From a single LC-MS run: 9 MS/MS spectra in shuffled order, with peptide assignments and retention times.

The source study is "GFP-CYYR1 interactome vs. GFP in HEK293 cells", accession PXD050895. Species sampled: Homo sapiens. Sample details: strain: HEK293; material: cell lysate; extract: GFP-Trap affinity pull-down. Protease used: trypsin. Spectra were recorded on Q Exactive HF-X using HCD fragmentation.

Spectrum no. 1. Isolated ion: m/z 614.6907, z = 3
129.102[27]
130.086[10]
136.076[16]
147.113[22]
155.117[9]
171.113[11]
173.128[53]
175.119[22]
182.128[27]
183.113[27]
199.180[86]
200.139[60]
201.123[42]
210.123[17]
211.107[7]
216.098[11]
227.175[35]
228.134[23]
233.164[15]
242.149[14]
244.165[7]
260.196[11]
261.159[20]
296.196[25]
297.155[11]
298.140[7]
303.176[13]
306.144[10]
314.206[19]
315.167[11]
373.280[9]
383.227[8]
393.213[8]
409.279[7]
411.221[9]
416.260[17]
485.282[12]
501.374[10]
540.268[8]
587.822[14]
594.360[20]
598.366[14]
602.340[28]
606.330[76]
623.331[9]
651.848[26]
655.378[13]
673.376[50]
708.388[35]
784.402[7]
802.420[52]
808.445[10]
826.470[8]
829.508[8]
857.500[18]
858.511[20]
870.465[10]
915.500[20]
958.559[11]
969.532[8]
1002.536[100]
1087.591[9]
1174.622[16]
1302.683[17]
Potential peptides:
1. LLSILGASEEDNVKLLK [almost certain, 99%]
Ion assignments:
129.102[27] "y1-H2O"
130.086[10] "y1-NH3"
136.076[16] "?"
147.113[22] "y1"
155.117[9] "?"
171.113[11] "?"
173.128[53] "?"
175.119[22] "?"
182.128[27] "?"
183.113[27] "?"
199.180[86] "a2"
200.139[60] "?"
201.123[42] "?"
210.123[17] "?"
211.107[7] "?"
216.098[11] "internal GAS"
227.175[35] "b2"
228.134[23] "?"
233.164[15] "?"
242.149[14] "internal LGA"
244.165[7] "?"
260.196[11] "y2"
261.159[20] "?"
296.196[25] "b3-H2O"
297.155[11] "?"
298.140[7] "?"
303.176[13] "?"
306.144[10] "?"
314.206[19] "b3"
315.167[11] "?"
373.280[9] "y3"
383.227[8] "?"
393.213[8] "?"
409.279[7] "b4-H2O"
411.221[9] "?"
416.260[17] "?"
485.282[12] "?"
501.374[10] "y4"
540.268[8] "?"
587.822[14] "y10^2"
594.360[20] "?"
598.366[14] "?"
602.340[28] "?"
606.330[76] "?"
623.331[9] "y11^2"
651.848[26] "y12^2"
655.378[13] "?"
673.376[50] "?"
708.388[35] "y13^2"
784.402[7] "?"
802.420[52] "?"
808.445[10] "y15^2"
826.470[8] "?"
829.508[8] "y7"
857.500[18] "?"
858.511[20] "?"
870.465[10] "?"
915.500[20] "?"
958.559[11] "y8"
969.532[8] "?"
1002.536[100] "?"
1087.591[9] "y9"
1174.622[16] "y10"
1302.683[17] "y12"
RT: 70.4 min

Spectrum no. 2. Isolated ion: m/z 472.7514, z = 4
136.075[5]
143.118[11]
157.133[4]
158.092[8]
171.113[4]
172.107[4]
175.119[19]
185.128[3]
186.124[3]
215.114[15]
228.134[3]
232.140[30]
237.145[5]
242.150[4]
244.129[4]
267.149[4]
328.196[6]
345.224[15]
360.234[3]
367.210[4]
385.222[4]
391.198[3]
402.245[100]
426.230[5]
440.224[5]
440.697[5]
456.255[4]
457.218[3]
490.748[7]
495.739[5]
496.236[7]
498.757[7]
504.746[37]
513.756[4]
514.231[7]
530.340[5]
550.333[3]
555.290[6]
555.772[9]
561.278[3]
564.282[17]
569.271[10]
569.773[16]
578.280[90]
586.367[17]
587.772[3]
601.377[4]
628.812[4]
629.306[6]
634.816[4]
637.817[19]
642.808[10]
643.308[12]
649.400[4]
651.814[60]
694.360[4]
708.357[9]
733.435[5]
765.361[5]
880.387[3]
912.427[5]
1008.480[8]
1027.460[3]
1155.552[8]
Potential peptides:
1. KDHRDNLEFFLAGIGR [almost certain, 99%]
Ion assignments:
136.075[5] "?"
143.118[11] "internal GI-CO"
157.133[4] "internal LA-CO"
158.092[8] "y1-NH3"
171.113[4] "internal GI"
172.107[4] "?"
175.119[19] "y1"
185.128[3] "internal LA"
186.124[3] "?"
215.114[15] "y2-NH3"
228.134[3] "internal NL"
232.140[30] "y2"
237.145[5] "y5^2"
242.150[4] "internal LAG"
244.129[4] "b2"
267.149[4] "?"
328.196[6] "y3-NH3"
345.224[15] "y3"
360.234[3] "?"
367.210[4] "?"
385.222[4] "y4-NH3"
391.198[3] "?"
402.245[100] "y4"
426.230[5] "?"
440.224[5] "b7^2"
440.697[5] "?"
456.255[4] "y5-NH3"
457.218[3] "?"
490.748[7] "?"
495.739[5] "b8-H2O^2"
496.236[7] "b8-NH3^2"
498.757[7] "?"
504.746[37] "b8^2"
513.756[4] "?"
514.231[7] "?"
530.340[5] "?"
550.333[3] "?"
555.290[6] "?"
555.772[9] "?"
561.278[3] "?"
564.282[17] "?"
569.271[10] "b9-H2O^2"
569.773[16] "b9-NH3^2"
578.280[90] "b9^2"
586.367[17] "y6"
587.772[3] "?"
601.377[4] "?"
628.812[4] "?"
629.306[6] "?"
634.816[4] "?"
637.817[19] "?"
642.808[10] "b10-H2O^2"
643.308[12] "b10-H2O^2+i"
649.400[4] "?"
651.814[60] "b10^2"
694.360[4] "?"
708.357[9] "b11^2"
733.435[5] "y7"
765.361[5] "?"
880.387[3] "?"
912.427[5] "?"
1008.480[8] "b8"
1027.460[3] "?"
1155.552[8] "b9"
RT: 61.4 min

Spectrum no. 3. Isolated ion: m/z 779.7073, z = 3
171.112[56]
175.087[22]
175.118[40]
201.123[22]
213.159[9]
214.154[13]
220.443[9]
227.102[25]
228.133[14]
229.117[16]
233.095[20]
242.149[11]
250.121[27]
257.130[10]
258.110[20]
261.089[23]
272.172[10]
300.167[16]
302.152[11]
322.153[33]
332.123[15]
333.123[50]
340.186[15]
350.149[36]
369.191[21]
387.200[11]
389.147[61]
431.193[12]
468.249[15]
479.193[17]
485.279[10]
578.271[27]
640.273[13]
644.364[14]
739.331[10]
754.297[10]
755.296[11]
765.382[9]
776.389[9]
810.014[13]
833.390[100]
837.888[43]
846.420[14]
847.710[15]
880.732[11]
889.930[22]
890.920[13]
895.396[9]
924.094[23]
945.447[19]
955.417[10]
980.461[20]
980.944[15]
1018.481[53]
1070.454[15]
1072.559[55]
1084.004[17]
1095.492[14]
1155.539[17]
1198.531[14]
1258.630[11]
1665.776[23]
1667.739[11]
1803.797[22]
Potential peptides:
1. AVMEQIPEIQKDSLDQFDCK [almost certain, 99%]
Ion assignments:
171.112[56] "b2"
175.087[22] "?"
175.118[40] "?"
201.123[22] "?"
213.159[9] "?"
214.154[13] "?"
220.443[9] "?"
227.102[25] "?"
228.133[14] "?"
229.117[16] "?"
233.095[20] "y2-NH3"
242.149[11] "?"
250.121[27] "y2"
257.130[10] "?"
258.110[20] "?"
261.089[23] "?"
272.172[10] "?"
300.167[16] "?"
302.152[11] "b3"
322.153[33] "?"
332.123[15] "?"
333.123[50] "?"
340.186[15] "internal IPE"
350.149[36] "?"
369.191[21] "?"
387.200[11] "?"
389.147[61] "internal MEQ"
431.193[12] "b4"
468.249[15] "?"
479.193[17] "?"
485.279[10] "?"
578.271[27] "?"
640.273[13] "y5"
644.364[14] "?"
739.331[10] "?"
754.297[10] "?"
755.296[11] "y6"
765.382[9] "?"
776.389[9] "?"
810.014[13] "?"
833.390[100] "y14^2"
837.888[43] "?"
846.420[14] "?"
847.710[15] "?"
880.732[11] "?"
889.930[22] "y15^2"
890.920[13] "?"
895.396[9] "?"
924.094[23] "?"
945.447[19] "y16-NH3^2"
955.417[10] "y8"
980.461[20] "?"
980.944[15] "?"
1018.481[53] "y17^2"
1070.454[15] "?"
1072.559[55] "?"
1084.004[17] "y18^2"
1095.492[14] "?"
1155.539[17] "?"
1198.531[14] "y10"
1258.630[11] "?"
1665.776[23] "y14"
1667.739[11] "?"
1803.797[22] "?"
RT: 69.2 min

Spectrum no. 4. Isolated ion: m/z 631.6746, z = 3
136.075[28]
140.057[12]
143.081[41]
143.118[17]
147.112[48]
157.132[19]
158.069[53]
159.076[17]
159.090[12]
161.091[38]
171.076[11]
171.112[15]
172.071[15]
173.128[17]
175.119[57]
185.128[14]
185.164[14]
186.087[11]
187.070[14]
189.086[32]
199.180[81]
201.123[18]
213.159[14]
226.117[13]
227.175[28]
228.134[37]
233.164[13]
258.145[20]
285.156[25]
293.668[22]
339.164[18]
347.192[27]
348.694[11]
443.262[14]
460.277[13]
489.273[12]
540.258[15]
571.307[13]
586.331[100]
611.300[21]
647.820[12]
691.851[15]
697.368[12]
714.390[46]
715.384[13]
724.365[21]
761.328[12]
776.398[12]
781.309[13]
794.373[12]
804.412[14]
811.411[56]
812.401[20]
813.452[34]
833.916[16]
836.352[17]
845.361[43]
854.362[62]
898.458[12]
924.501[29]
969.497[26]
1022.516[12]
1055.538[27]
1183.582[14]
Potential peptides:
1. LLNGLAQQMISLANNHR [almost certain, 99%]
Ion assignments:
136.075[28] "?"
140.057[12] "?"
143.081[41] "?"
143.118[17] "?"
147.112[48] "?"
157.132[19] "?"
158.069[53] "?"
159.076[17] "?"
159.090[12] "?"
161.091[38] "?"
171.076[11] "?"
171.112[15] "?"
172.071[15] "?"
173.128[17] "?"
175.119[57] "y1"
185.128[14] "?"
185.164[14] "?"
186.087[11] "?"
187.070[14] "?"
189.086[32] "?"
199.180[81] "a2"
201.123[18] "?"
213.159[14] "?"
226.117[13] "?"
227.175[28] "b2"
228.134[37] "?"
233.164[13] "?"
258.145[20] "?"
285.156[25] "internal LNG"
293.668[22] "?"
339.164[18] "?"
347.192[27] "?"
348.694[11] "?"
443.262[14] "?"
460.277[13] "?"
489.273[12] "?"
540.258[15] "y4"
571.307[13] "?"
586.331[100] "?"
611.300[21] "y5"
647.820[12] "y11-NH3^2"
691.851[15] "y12^2"
697.368[12] "?"
714.390[46] "?"
715.384[13] "?"
724.365[21] "?"
761.328[12] "?"
776.398[12] "?"
781.309[13] "?"
794.373[12] "?"
804.412[14] "?"
811.411[56] "y7"
812.401[20] "?"
813.452[34] "?"
833.916[16] "y15^2"
836.352[17] "?"
845.361[43] "?"
854.362[62] "?"
898.458[12] "?"
924.501[29] "y8"
969.497[26] "?"
1022.516[12] "?"
1055.538[27] "y9"
1183.582[14] "y10"
RT: 73.9 min

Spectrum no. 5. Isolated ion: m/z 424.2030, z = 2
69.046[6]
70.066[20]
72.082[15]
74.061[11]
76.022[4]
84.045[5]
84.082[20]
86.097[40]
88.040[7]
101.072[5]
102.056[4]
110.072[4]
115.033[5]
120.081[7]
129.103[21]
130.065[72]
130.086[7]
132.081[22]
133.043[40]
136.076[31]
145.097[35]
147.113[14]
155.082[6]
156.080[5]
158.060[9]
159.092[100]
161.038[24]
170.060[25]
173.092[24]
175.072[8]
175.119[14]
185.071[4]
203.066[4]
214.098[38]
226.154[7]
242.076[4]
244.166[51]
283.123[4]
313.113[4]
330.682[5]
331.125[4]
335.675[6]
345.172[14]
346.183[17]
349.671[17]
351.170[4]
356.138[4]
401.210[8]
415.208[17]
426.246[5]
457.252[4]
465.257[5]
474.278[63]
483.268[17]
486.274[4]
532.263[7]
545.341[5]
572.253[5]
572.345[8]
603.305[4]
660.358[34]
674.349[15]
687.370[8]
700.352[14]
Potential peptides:
1. GCDGGTIPK [almost certain, 99%]
Ion assignments:
69.046[6] "?"
70.066[20] "imm P"
72.082[15] "?"
74.061[11] "imm T"
76.022[4] "?"
84.045[5] "?"
84.082[20] "imm K-NH3"
86.097[40] "imm L/I"
88.040[7] "imm D"
101.072[5] "?"
102.056[4] "?"
110.072[4] "?"
115.033[5] "?"
120.081[7] "?"
129.103[21] "y1-H2O"
130.065[72] "?"
130.086[7] "y1-NH3"
132.081[22] "?"
133.043[40] "a2"
136.076[31] "?"
145.097[35] "?"
147.113[14] "y1"
155.082[6] "?"
156.080[5] "?"
158.060[9] "?"
159.092[100] "?"
161.038[24] "b2"
170.060[25] "?"
173.092[24] "?"
175.072[8] "?"
175.119[14] "?"
185.071[4] "?"
203.066[4] "?"
214.098[38] "?"
226.154[7] "y2-H2O"
242.076[4] "?"
244.166[51] "y2"
283.123[4] "?"
313.113[4] "?"
330.682[5] "?"
331.125[4] "internal DGGT"
335.675[6] "y7-NH3^2"
345.172[14] "?"
346.183[17] "?"
349.671[17] "?"
351.170[4] "?"
356.138[4] "?"
401.210[8] "?"
415.208[17] "?"
426.246[5] "?"
457.252[4] "?"
465.257[5] "?"
474.278[63] "?"
483.268[17] "?"
486.274[4] "?"
532.263[7] "?"
545.341[5] "?"
572.253[5] "?"
572.345[8] "y6"
603.305[4] "?"
660.358[34] "?"
674.349[15] "?"
687.370[8] "y7"
700.352[14] "?"
RT: 23.1 min

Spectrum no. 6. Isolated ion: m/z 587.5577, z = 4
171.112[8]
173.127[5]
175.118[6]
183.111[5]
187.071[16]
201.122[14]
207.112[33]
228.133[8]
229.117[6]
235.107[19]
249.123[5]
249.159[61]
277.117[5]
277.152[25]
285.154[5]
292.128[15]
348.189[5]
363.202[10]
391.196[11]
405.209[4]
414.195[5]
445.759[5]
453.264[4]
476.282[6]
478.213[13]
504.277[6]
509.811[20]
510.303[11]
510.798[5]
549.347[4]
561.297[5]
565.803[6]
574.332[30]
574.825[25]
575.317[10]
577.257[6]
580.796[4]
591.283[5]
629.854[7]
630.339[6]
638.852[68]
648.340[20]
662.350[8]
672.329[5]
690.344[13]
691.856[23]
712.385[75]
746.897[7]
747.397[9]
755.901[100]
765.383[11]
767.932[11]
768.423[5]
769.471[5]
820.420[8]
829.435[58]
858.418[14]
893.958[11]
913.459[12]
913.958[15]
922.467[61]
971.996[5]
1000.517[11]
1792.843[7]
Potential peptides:
1. IYAGVGEFSFEEIRAEVFRK [almost certain, 99%]
Ion assignments:
171.112[8] "?"
173.127[5] "?"
175.118[6] "?"
183.111[5] "?"
187.071[16] "internal GE"
201.122[14] "internal EV-CO"
207.112[33] "internal YA-CO"
228.133[8] "internal AGV"
229.117[6] "internal EV"
235.107[19] "internal YA"
249.123[5] "internal EF-CO"
249.159[61] "a2"
277.117[5] "internal EF"
277.152[25] "b2"
285.154[5] "internal AGVG"
292.128[15] "internal YAG"
348.189[5] "b3"
363.202[10] "?"
391.196[11] "internal YAGV"
405.209[4] "b4"
414.195[5] "?"
445.759[5] "?"
453.264[4] "y7^2"
476.282[6] "a5"
478.213[13] "?"
504.277[6] "b5"
509.811[20] "y8^2"
510.303[11] "?"
510.798[5] "?"
549.347[4] "y4"
561.297[5] "b6"
565.803[6] "?"
574.332[30] "y9^2"
574.825[25] "?"
575.317[10] "?"
577.257[6] "?"
580.796[4] "?"
591.283[5] "?"
629.854[7] "y10-H2O^2"
630.339[6] "y10-NH3^2"
638.852[68] "y10^2"
648.340[20] "y16^3"
662.350[8] "a7"
672.329[5] "b7-H2O"
690.344[13] "b7"
691.856[23] "?"
712.385[75] "y11^2"
746.897[7] "y12-H2O^2"
747.397[9] "y12-NH3^2"
755.901[100] "y12^2"
765.383[11] "?"
767.932[11] "?"
768.423[5] "?"
769.471[5] "?"
820.420[8] "y13-H2O^2"
829.435[58] "y13^2"
858.418[14] "?"
893.958[11] "y14^2"
913.459[12] "y15-H2O^2"
913.958[15] "y15-NH3^2"
922.467[61] "y15^2"
971.996[5] "y16^2"
1000.517[11] "y17^2"
1792.843[7] "?"
RT: 78.6 min

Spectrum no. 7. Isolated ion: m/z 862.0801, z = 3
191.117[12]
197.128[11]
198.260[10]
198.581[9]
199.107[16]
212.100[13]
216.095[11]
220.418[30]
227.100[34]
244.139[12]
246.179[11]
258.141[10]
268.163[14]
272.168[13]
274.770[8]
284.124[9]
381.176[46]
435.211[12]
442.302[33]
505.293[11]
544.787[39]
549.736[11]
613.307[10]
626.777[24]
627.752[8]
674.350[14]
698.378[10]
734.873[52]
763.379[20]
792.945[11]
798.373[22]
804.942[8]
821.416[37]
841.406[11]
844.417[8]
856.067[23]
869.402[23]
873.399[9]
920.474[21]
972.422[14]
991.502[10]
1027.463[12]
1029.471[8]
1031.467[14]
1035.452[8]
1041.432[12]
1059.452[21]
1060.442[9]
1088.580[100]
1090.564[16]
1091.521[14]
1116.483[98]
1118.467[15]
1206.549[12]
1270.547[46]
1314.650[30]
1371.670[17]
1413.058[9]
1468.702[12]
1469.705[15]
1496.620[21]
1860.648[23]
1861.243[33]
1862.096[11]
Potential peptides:
1. SRPNASGGAACSGPGPEPAVFCEPVVK [almost certain, 99%]
Ion assignments:
191.117[12] "?"
197.128[11] "internal PV"
198.260[10] "?"
198.581[9] "?"
199.107[16] "internal PE-CO"
212.100[13] "internal PN"
216.095[11] "internal ASG"
220.418[30] "?"
227.100[34] "internal PE"
244.139[12] "b2"
246.179[11] "y2"
258.141[10] "?"
268.163[14] "internal PAV"
272.168[13] "?"
274.770[8] "?"
284.124[9] "internal GPE"
381.176[46] "internal PGPE"
435.211[12] "b10^2"
442.302[33] "y4"
505.293[11] "?"
544.787[39] "y10^2"
549.736[11] "b13-H2O^2"
613.307[10] "b6"
626.777[24] "b15-H2O^2"
627.752[8] "?"
674.350[14] "y6"
698.378[10] "?"
734.873[52] "y14^2"
763.379[20] "y15^2"
792.945[11] "?"
798.373[22] "b9"
804.942[8] "?"
821.416[37] "y7"
841.406[11] "?"
844.417[8] "?"
856.067[23] "precursor-H2O^3"
869.402[23] "b10"
873.399[9] "b20-H2O^2"
920.474[21] "y8"
972.422[14] "b11"
991.502[10] "y9"
1027.463[12] "?"
1029.471[8] "?"
1031.467[14] "a12"
1035.452[8] "?"
1041.432[12] "b12-H2O"
1059.452[21] "b12"
1060.442[9] "?"
1088.580[100] "y10"
1090.564[16] "?"
1091.521[14] "?"
1116.483[98] "b13"
1118.467[15] "?"
1206.549[12] "?"
1270.547[46] "b15"
1314.650[30] "y12"
1371.670[17] "y13"
1413.058[9] "?"
1468.702[12] "?"
1469.705[15] "?"
1496.620[21] "b17"
1860.648[23] "?"
1861.243[33] "?"
1862.096[11] "?"
RT: 57.2 min

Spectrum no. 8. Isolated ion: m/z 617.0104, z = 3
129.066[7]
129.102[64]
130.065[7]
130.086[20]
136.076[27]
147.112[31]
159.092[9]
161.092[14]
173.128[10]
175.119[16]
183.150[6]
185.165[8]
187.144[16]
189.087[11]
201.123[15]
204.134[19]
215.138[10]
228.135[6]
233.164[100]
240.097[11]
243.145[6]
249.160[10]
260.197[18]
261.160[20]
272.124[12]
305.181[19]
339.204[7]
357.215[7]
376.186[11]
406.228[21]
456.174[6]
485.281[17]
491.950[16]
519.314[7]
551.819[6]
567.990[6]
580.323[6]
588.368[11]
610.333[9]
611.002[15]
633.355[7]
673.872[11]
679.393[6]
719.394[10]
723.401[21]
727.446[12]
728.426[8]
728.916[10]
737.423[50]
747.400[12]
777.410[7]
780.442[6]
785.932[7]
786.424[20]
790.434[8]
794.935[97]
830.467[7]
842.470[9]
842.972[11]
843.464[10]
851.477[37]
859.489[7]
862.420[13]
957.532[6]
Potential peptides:
1. FLDIRLTKDNNLTTGK [almost certain, 99%]
Ion assignments:
129.066[7] "?"
129.102[64] "y1-H2O"
130.065[7] "?"
130.086[20] "y1-NH3"
136.076[27] "?"
147.112[31] "y1"
159.092[9] "?"
161.092[14] "?"
173.128[10] "?"
175.119[16] "?"
183.150[6] "?"
185.165[8] "?"
187.144[16] "internal LT-CO"
189.087[11] "?"
201.123[15] "?"
204.134[19] "y2"
215.138[10] "internal LT"
228.135[6] "internal NL"
233.164[100] "a2"
240.097[11] "?"
243.145[6] "b2-H2O"
249.160[10] "?"
260.197[18] "?"
261.160[20] "b2"
272.124[12] "?"
305.181[19] "y3"
339.204[7] "?"
357.215[7] "?"
376.186[11] "b3"
406.228[21] "y4"
456.174[6] "?"
485.281[17] "?"
491.950[16] "y13^3"
519.314[7] "y5"
551.819[6] "b9^2"
567.990[6] "y15^3"
580.323[6] "?"
588.368[11] "?"
610.333[9] "?"
611.002[15] "precursor-H2O^3"
633.355[7] "y6"
673.872[11] "?"
679.393[6] "?"
719.394[10] "?"
723.401[21] "?"
727.446[12] "?"
728.426[8] "?"
728.916[10] "y13-NH3^2"
737.423[50] "y13^2"
747.400[12] "y7"
777.410[7] "?"
780.442[6] "?"
785.932[7] "y14-H2O^2"
786.424[20] "y14-NH3^2"
790.434[8] "?"
794.935[97] "y14^2"
830.467[7] "?"
842.470[9] "b7-NH3"
842.972[11] "y15-NH3^2"
843.464[10] "?"
851.477[37] "y15^2"
859.489[7] "?"
862.420[13] "y8"
957.532[6] "?"
RT: 51.4 min

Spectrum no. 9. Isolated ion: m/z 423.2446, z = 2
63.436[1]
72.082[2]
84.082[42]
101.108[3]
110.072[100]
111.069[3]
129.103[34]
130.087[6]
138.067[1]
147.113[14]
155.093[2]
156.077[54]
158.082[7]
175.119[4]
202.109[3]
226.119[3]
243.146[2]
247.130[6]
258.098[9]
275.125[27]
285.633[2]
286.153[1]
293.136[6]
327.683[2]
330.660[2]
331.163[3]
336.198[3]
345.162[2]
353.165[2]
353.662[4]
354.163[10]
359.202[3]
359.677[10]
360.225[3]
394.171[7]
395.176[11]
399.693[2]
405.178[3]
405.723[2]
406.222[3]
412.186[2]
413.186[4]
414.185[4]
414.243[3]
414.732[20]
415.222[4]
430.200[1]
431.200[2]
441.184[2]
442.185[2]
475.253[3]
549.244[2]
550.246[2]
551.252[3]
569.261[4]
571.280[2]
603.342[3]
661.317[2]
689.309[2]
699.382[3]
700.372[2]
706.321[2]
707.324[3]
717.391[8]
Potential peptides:
1. KNKDNVK [almost certain, 99%]
Ion assignments:
63.436[1] "?"
72.082[2] "imm V"
84.082[42] "imm K-NH3"
101.108[3] "a1"
110.072[100] "?"
111.069[3] "?"
129.103[34] "y1-H2O"
130.087[6] "y1-NH3"
138.067[1] "?"
147.113[14] "y1"
155.093[2] "?"
156.077[54] "?"
158.082[7] "?"
175.119[4] "?"
202.109[3] "?"
226.119[3] "b2-NH3"
243.146[2] "b2"
247.130[6] "?"
258.098[9] "?"
275.125[27] "?"
285.633[2] "?"
286.153[1] "?"
293.136[6] "?"
327.683[2] "?"
330.660[2] "?"
331.163[3] "?"
336.198[3] "?"
345.162[2] "?"
353.165[2] "?"
353.662[4] "?"
354.163[10] "?"
359.202[3] "y6^2"
359.677[10] "?"
360.225[3] "y3"
394.171[7] "?"
395.176[11] "?"
399.693[2] "?"
405.178[3] "?"
405.723[2] "?"
406.222[3] "?"
412.186[2] "?"
413.186[4] "?"
414.185[4] "?"
414.243[3] "precursor-H2O^2"
414.732[20] "precursor-NH3^2"
415.222[4] "?"
430.200[1] "?"
431.200[2] "?"
441.184[2] "?"
442.185[2] "?"
475.253[3] "y4"
549.244[2] "?"
550.246[2] "?"
551.252[3] "?"
569.261[4] "?"
571.280[2] "?"
603.342[3] "y5"
661.317[2] "?"
689.309[2] "?"
699.382[3] "b6"
700.372[2] "y6-NH3"
706.321[2] "?"
707.324[3] "?"
717.391[8] "y6"
RT: 14.2 min